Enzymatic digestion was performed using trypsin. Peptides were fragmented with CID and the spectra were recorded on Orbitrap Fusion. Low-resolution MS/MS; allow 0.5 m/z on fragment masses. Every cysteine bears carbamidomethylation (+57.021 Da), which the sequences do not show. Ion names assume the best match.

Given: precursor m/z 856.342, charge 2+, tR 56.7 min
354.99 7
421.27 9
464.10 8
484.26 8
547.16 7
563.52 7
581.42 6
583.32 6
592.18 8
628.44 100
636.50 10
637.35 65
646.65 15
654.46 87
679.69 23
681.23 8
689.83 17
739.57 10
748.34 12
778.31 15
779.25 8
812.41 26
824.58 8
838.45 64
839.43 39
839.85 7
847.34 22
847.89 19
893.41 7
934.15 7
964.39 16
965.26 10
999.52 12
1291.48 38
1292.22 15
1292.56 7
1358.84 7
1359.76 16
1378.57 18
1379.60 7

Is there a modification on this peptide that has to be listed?
No reportable modification.

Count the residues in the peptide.
Residue count: 16.

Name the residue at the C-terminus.
R = arginine.

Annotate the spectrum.
y3 = 464.10, y5 = 592.18, y7 = 778.31, y8 = 893.41, y9 = 964.39, y12 = 1291.48, y12++ = 646.65, y13 = 1378.57, y13++ = 689.83, y14++ = 739.57, b4 = 421.27, b7 = 748.34, y12-H2O++ = 637.35, parent-H2O++ = 847.34, y7 iso1 = 779.25, y9 iso1 = 965.26, y13 iso1 = 1379.60

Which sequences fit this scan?
  FSVSPDDADGEGAECR | 0.99

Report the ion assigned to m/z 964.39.
The peak at m/z 964.39 belongs to y9, i.e. the last 9 residues (ADGEGAECR), charge 1+.

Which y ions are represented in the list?
y3, y5, y7, y8, y9, y12, y13 and y14.

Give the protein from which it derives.
homogentisate 1,2-dioxygenase (AB1Y20_001751, A0AB34KBR4), residues 232 to 247.